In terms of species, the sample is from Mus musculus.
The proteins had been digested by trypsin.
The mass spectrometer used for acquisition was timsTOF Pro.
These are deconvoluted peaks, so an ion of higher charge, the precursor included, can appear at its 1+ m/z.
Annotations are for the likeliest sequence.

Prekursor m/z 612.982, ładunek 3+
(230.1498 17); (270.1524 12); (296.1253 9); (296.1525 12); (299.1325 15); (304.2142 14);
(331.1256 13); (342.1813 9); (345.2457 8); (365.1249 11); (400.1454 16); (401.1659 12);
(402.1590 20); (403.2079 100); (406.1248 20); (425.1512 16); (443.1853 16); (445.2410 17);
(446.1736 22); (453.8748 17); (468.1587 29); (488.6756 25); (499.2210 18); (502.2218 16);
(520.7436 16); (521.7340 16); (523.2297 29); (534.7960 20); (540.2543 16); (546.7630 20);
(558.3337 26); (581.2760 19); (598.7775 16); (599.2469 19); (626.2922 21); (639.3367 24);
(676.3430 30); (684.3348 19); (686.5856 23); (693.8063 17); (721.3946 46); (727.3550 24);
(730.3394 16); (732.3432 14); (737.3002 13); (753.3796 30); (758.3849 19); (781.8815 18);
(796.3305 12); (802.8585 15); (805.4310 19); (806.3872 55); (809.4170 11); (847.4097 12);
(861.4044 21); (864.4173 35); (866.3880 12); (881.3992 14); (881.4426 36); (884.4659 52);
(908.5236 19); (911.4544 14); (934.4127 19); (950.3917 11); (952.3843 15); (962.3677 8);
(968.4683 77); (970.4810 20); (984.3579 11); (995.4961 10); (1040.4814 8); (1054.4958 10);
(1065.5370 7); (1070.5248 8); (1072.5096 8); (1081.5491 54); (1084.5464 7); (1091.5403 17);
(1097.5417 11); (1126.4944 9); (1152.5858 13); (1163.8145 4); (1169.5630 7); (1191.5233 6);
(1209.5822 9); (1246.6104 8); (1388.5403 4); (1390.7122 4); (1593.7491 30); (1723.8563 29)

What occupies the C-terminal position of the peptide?
R, that is, arginine.

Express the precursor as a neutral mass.
1835.924 Da, which is the difference m/z − 1.00728 multiplied by 3.

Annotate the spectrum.
SEN internal at 331.1256, y3 at 403.2079, ENQA internal at 443.1853, y5 at 639.3367, y6 at 753.3796, y7-NH3 at 864.4173, y7 at 881.4426, y8 at 968.4683, y9 at 1081.5491, b10 at 1084.5464, y10 at 1152.5858, y14-NH3 at 1593.7491, y15 at 1723.8563

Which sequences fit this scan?
ILSENQALSQNVHPMR
Reliability: near certain, 99%

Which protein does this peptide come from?
Cilia- and flagella-associated protein 53 (Cfap53, Q9D439), residues 490 to 505.